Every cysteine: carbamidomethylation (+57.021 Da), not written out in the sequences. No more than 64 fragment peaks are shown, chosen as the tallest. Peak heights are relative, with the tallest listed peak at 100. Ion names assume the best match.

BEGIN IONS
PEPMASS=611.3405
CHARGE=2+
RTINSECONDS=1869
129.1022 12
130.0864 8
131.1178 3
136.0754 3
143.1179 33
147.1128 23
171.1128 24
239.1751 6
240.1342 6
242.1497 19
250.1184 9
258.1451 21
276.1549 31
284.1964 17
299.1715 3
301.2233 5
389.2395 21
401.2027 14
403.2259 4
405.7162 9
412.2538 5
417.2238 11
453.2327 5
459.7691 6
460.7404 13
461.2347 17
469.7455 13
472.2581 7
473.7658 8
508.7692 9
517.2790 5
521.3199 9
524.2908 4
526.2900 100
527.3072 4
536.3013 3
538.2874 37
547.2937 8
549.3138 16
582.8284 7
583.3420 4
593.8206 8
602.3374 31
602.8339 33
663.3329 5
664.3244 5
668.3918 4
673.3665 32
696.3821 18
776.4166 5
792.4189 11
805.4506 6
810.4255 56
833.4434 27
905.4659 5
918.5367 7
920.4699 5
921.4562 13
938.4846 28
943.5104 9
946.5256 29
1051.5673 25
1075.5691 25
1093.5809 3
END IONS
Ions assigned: [(147.1128, "y1"), (276.1549, "y2"), (389.2395, "y3"), (673.3665, "y5"), (810.4255, "y6"), (405.7162, "y6²⁺"), (938.4846, "y7"), (469.7455, "y7²⁺"), (1051.5673, "y8"), (582.8284, "y9²⁺"), (171.1128, "b2"), (284.1964, "b3"), (412.2538, "b4"), (549.3138, "b5"), (696.3821, "b6"), (833.4434, "b7"), (417.2238, "b7²⁺"), (946.5256, "b8"), (473.7658, "b8²⁺"), (1075.5691, "b9"), (538.2874, "b9²⁺"), (129.1022, "y1-H2O"), (130.0864, "y1-NH3"), (258.1451, "y2-H2O"), (792.4189, "y6-H2O"), (920.4699, "y7-H2O"), (921.4562, "y7-NH3"), (460.7404, "y7-H2O²⁺"), (461.2347, "y7-NH3²⁺"), (517.2790, "y8-H2O²⁺"), (143.1179, "a2"), (521.3199, "a5"), (668.3918, "a6"), (805.4506, "a7"), (602.3374, "parent-H2O²⁺"), (242.1497, "int(LQ)"), (602.8339, "parent-H2O²⁺ M+1")]
First choice: GILQHFHIEK (very strong)
Modifications: none; Formula: C57H88N16O14; Calculated monoisotopic mass: 1220.6666 Da; Precursor mass error: -0.1 ppm; Bonds covered: 9 of 9; Order not fixed by the main ion series: none

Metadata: Conditions of this sample: run type: standard. Note that fragmentation was by HCD. No biological sample was used; the peptides were synthesised.